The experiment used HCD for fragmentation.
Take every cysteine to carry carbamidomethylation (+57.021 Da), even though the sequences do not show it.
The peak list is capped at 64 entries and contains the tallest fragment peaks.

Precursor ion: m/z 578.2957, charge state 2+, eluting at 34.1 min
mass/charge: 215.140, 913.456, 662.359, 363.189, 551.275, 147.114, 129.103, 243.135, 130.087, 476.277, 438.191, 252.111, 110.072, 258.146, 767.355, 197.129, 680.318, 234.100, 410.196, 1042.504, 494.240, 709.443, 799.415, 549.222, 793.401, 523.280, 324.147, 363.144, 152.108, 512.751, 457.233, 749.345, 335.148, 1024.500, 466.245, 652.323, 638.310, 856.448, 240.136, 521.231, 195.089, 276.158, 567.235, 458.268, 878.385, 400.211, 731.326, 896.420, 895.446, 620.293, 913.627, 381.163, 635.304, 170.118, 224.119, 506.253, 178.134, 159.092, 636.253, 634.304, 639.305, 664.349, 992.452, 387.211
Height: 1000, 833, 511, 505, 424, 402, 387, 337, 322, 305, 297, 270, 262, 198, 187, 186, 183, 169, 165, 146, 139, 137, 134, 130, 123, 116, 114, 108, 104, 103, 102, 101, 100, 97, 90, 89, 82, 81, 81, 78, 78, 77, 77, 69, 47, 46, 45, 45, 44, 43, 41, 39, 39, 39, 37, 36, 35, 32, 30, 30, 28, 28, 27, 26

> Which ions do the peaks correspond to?
215.14 a2 | 913.46 y8 | 662.36 y5 | 363.19 y3 | 147.11 y1 | 129.10 y1-H2O | 243.14 b2 | 130.09 y1-NH3 | 476.28 y4 | 438.19 internal-GGHW | 252.11 internal-GGH | 110.07 immonium H | 258.15 y2-H2O | 680.32 b6 | 1042.50 y9 | 494.24 b5 | 799.42 y6 | 793.40 b7 | 324.15 internal-HW | 512.75 y9-H2O^2 | 457.23 y8^2 | 1024.50 y9-H2O | 466.25 a5 | 652.32 a6 | 195.09 internal-GH | 276.16 y2 | 458.27 y4-H2O | 400.21 y6^2 | 895.45 y8-H2O | 159.09 immonium W

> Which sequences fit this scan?
LEGGHWLSEK, probability 0.99